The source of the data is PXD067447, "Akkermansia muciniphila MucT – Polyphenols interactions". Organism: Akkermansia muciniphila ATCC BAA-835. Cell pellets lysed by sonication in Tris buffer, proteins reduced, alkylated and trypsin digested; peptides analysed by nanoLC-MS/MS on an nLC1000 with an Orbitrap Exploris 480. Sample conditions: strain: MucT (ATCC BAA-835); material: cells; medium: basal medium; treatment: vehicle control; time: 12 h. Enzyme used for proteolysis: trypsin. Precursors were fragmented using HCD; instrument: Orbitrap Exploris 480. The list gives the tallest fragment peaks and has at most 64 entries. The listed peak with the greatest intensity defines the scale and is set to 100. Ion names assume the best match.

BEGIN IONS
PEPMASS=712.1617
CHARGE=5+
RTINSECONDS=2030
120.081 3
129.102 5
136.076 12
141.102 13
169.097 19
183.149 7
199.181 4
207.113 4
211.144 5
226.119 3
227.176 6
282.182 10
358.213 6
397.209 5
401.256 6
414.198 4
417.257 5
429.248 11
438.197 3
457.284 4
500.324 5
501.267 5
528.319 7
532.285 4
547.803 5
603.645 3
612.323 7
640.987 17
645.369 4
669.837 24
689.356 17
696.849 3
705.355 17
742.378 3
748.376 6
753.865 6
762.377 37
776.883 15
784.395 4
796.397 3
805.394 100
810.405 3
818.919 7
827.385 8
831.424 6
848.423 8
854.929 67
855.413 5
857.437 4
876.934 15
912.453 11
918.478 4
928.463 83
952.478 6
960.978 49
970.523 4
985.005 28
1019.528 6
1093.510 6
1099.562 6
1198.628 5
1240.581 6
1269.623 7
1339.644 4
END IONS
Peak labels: y3 at 417.257, y4 at 532.285, y5 at 645.369, y7 at 918.478, y8 at 1019.528, y10 at 1269.623, y12(2+) at 742.378, y14(2+) at 848.423, y15(2+) at 876.934, y16(2+) at 912.453, y17(2+) at 960.978, y17(3+) at 640.987, y31(5+) at 689.356, b10(2+) at 547.803, b11(2+) at 612.323, b12(2+) at 669.837, b13(2+) at 705.355, b14(2+) at 762.377, b15(2+) at 818.919, y1-H2O at 129.102, y8-H2O(2+) at 501.267, b14-NH3(2+) at 753.865, b15-NH3(2+) at 810.405, internal-PAG at 226.119, internal-LPA at 282.182, internal-DANL at 414.198, internal-PAGPD at 438.197, Imm-Y at 136.076
Plausible peptides:
1. NDKRPEILGAEDANLPAGPDTISYTSWLDNRK (confidence 99%)
Modified residues: none; Molecular formula: C154H242N44O53; Error: +3.6 ppm; Bond coverage: 17 of 31; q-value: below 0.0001; Precursor neutral mass: 3555.772 Da
Further peaks fit a co-eluting peptide: LLVELENLPEAGK/2 at m/z 712.91, with b2 at 227.176, y8 at 857.437, y9 at 970.523, y10 at 1099.562, y11 at 1198.628